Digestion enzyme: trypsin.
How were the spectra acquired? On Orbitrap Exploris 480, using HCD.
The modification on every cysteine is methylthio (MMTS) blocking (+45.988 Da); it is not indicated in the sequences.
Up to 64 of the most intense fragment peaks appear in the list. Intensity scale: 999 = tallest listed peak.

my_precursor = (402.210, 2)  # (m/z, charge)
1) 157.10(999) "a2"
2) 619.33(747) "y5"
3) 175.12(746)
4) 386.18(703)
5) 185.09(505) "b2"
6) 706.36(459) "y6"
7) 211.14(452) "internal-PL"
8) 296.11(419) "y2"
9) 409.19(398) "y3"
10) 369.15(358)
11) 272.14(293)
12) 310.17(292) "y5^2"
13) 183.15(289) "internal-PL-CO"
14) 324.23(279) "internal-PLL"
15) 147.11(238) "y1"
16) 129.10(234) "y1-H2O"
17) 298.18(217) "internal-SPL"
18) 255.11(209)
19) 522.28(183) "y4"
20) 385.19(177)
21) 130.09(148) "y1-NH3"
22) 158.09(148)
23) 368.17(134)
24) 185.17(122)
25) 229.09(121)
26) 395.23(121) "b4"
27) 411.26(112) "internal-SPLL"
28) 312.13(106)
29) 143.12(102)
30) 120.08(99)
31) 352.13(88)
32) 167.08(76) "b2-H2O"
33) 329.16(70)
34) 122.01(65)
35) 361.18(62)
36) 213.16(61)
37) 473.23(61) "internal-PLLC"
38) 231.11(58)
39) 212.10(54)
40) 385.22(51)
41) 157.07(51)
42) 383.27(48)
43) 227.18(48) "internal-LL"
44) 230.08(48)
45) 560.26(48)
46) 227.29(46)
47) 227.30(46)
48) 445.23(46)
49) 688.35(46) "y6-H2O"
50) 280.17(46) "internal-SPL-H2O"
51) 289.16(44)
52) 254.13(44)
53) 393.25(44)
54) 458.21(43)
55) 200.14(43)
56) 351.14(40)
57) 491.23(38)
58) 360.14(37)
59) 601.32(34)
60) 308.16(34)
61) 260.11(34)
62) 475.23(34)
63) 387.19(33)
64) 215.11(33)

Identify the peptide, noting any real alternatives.
PSPLLCK
Probability correct: 99%